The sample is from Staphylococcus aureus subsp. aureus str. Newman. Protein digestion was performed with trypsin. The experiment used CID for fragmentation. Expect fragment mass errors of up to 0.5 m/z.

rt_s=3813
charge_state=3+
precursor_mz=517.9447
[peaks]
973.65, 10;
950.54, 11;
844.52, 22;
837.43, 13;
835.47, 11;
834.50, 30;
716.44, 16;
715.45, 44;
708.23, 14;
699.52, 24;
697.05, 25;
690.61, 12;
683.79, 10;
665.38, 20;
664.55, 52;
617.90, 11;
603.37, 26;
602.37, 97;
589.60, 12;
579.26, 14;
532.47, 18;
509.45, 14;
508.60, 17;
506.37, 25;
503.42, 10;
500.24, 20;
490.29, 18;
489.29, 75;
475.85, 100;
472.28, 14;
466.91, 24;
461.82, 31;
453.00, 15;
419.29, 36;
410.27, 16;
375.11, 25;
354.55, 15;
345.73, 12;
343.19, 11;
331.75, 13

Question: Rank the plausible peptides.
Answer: SK[Label:13C(6)15N(2)]HFAEELLNGYK[Label:13C(6)15N(2)] - 0.99

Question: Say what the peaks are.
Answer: 375.11 [y3]; 489.29 [y4]; 602.37 [y5]; 715.45 [y6]; 844.52 [y7]; 973.65 [y8]; 579.26 [b5]; 837.43 [b7]; 419.29 [b7^2+]; 950.54 [b8]; 475.85 [b8^2+]; 532.47 [b9^2+]; 589.60 [b10^2+]; 617.90 [b11^2+]; 699.52 [b12^2+]; 472.28 [y4-NH3]; 343.19 [b3-H2O]; 345.73 [b6-H2O^2+]; 410.27 [b7-H2O^2+]; 690.61 [b12-H2O^2+]; 466.91 [b8-H2O^2+ or b12^3+]; 603.37 [y5 13C]; 716.44 [y6 13C]

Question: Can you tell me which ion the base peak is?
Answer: The peak at m/z 475.85 is assigned to b8^2+, which represents the first 8 residues (SKHFAEEL), charge 2+.

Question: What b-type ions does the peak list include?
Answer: b5, b7, b8, b9, b10, b11 and b12.